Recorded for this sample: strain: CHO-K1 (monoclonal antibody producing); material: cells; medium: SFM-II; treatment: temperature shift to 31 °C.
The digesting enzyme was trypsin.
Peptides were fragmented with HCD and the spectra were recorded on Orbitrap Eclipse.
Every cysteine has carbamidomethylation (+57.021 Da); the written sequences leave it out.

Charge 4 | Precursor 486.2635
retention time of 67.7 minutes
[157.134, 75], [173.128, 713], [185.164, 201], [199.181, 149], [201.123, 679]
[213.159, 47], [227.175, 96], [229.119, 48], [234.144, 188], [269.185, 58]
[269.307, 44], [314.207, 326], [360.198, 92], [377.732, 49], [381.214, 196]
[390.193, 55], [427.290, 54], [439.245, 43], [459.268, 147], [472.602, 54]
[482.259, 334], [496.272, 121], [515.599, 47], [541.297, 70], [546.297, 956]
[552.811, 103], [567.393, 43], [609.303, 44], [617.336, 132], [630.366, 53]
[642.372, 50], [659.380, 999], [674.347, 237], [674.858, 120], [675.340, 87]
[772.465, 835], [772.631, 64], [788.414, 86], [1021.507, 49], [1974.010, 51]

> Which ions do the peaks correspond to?
234.144 is y2+, 381.214 is y3+, 482.259 is y4+, 213.159 is b2+, 439.245 is b8++, 496.272 is b9++, 552.811 is b10++, 617.336 is b11++, 674.347 is b12++, 185.164 is a2+

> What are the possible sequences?
VIDKNGIHNLENITFSK
Reliability: very strong
Could also be: none found

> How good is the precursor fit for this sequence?
Calculated m/z 486.2653 implies an error of -3.6 ppm.